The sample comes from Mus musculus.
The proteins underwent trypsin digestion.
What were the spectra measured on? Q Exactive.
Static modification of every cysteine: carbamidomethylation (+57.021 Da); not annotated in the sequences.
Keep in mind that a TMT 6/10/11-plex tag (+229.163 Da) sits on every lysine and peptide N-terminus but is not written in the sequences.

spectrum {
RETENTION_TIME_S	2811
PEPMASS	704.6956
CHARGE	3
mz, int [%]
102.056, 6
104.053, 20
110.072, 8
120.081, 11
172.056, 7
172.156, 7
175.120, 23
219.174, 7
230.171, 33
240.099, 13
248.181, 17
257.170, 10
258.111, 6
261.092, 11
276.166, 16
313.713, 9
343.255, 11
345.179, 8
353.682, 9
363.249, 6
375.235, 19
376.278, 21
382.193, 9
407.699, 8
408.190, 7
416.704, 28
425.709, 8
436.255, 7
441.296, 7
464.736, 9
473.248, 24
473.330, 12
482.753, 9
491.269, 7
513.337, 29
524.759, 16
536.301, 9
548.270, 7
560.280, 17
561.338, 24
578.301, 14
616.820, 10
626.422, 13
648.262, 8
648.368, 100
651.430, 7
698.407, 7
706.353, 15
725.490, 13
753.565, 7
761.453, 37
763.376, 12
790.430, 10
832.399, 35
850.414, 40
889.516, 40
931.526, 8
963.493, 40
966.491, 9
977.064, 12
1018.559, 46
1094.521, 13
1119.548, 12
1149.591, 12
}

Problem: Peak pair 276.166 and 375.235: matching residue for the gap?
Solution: With a residue mass of 99.068, valine (V) matches the gap of 99.069.

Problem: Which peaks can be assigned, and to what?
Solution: 175.120 y1 +R | 276.166 y2 +T | 375.235 y3 +V | 561.338 y5 +SV | 648.368 y6 +S | 761.453 y7 +I | 889.516 y8 +Q | 1018.559 y9 +E | 1149.591 y10 +M | 491.269 b3 +SSS | 578.301 b4 +S | 706.353 b5 +Q | 763.376 b6 +G | 850.414 b7 +S | 963.493 b8 +L | 1094.521 b9 +M | 436.255 y8-H2O++ | 473.248 b3-H2O | 560.280 b4-H2O | 832.399 b7-H2O | 240.099 int. EQ-H2O | 258.111 int. EQ | 261.092 int. ME | 102.056 Imm-E | 104.053 Imm-M | 230.171 whole tag

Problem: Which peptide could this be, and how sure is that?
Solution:
#1 SSSSQGSLMEQISSVVTR | 0.99

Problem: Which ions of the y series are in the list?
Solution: y1, y2, y3, y5, y6, y7, y8, y9 and y10.

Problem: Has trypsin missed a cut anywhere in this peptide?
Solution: None present.